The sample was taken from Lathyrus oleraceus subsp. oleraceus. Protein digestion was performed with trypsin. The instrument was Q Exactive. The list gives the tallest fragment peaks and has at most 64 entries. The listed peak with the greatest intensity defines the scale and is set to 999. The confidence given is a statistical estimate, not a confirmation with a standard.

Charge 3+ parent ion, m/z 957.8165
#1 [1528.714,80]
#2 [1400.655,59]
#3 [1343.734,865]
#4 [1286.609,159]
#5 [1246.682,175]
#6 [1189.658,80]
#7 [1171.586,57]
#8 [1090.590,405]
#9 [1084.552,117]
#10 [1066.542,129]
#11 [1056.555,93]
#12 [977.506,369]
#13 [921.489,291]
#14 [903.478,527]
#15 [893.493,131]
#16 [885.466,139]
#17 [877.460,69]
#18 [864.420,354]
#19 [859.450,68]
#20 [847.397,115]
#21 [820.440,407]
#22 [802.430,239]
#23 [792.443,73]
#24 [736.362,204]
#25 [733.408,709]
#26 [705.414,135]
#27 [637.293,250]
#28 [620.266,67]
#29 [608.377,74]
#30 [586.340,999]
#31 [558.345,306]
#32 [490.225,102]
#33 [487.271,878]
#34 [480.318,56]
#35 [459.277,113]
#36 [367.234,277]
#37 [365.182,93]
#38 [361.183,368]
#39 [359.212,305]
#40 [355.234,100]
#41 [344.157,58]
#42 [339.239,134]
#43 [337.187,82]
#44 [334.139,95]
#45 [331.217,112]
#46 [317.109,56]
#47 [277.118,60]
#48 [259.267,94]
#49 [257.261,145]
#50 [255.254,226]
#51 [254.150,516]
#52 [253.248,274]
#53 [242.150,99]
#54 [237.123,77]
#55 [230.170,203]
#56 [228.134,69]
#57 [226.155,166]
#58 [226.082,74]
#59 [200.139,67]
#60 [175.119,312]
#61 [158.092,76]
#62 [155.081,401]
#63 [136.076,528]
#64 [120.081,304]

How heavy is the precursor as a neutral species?
The m/z less the proton mass (1.00728), all multiplied by 3, is 2870.428 Da.

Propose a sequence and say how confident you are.
(+229.16)-EQVFSTYSDNQPGVLIQVFEGER, probability 0.99

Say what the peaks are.
- 120.08: imm. F
- 136.08: imm. Y
- 155.08: int(PG)
- 158.09: y1-17
- 175.12: y1
- 200.14: int(QV-28)
- 228.13: int(QV)
- 230.17: intact tag
- 242.15: int(IQ)
- 254.15: int(PGV)
- 277.12: int(FE)
- 317.11: int(SDN)
- 331.22: a1
- 334.14: int(FEG)
- 344.16: y3-17
- 355.23: int(LIQ)
- 359.21: b1
- 361.18: y3
- 367.23: int(PGVL)
- 459.28: a2
- 480.32: int(PGVLI)
- 487.27: b2
- 490.23: y4
- 558.35: a3
- 586.34: b3
- 608.38: int(PGVLIQ)
- 620.27: y5-17
- 637.29: y5
- 705.41: a4
- 733.41: b4
- 736.36: y6
- 792.44: a5
- 802.43: b5-18
- 820.44: b5
- 847.40: y7-17
- 864.42: y7
- 893.49: a6
- 903.48: b6-18
- 921.49: b6
- 977.51: y8
- 1056.56: a7
- 1066.54: b7-18
- 1084.55: b7
- 1090.59: y9
- 1171.59: b8
- 1189.66: y10
- 1246.68: y11
- 1286.61: b9
- 1343.73: y12
- 1400.66: b10
- 1528.71: b11